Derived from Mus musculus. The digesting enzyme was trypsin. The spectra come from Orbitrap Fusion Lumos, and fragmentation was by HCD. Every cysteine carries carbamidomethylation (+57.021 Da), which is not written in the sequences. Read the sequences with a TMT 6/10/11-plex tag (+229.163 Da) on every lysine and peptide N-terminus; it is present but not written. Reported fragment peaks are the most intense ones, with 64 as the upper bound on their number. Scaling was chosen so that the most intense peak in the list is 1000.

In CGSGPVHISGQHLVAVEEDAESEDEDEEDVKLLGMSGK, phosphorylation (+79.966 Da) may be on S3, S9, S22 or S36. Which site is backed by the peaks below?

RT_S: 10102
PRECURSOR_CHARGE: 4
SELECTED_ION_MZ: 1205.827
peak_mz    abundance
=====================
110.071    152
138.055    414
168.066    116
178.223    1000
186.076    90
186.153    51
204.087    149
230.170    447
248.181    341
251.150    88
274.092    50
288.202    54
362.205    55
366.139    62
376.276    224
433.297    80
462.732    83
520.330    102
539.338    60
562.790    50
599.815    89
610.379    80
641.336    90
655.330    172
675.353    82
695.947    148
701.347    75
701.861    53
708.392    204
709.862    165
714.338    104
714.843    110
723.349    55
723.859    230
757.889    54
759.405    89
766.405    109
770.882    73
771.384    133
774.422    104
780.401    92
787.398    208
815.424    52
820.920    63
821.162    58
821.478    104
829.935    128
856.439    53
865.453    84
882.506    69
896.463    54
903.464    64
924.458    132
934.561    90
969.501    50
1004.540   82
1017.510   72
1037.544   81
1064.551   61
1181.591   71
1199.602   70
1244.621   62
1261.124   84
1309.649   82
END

The modification lies on S22, hence CGSGPVHISGQHLVAVEEDAES(ph)EDEDEEDVKLLGMSGK. Ion evidence (b11++ at 655.330, b12++ at 723.859 and b14++ at 829.935) fits S22, not S9. What is seen for y9++ at 695.947, y5 at 708.392 and y6 at 821.478 fits S22 and does not fit S36. Checked against b11++ at 655.330, b12++ at 723.859 and b6 at 787.398: S22 fits, no fit for S3.

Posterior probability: 99%
Peak annotations: 110.071 [imm(H)], 230.170 [tag ion], 251.150 [HI internal], 362.205 [a1], 376.276 [y1], 433.297 [y2], 462.732 [b7++], 520.330 [y3], 562.790 [b9++], 655.330 [b11++], 695.947 [y9++], 708.392 [y5], 723.859 [b12++], 759.405 [a6], 780.401 [b13++], 787.398 [b6], 821.478 [y6], 829.935 [b14++], 865.453 [b15++], 882.506 [y12++], 896.463 [a7], 924.458 [b7], 934.561 [y7], 1004.540 [y14++], 1037.544 [b8], 1181.591 [b10], 1261.124 [y19-H3PO4++], 1309.649 [b11]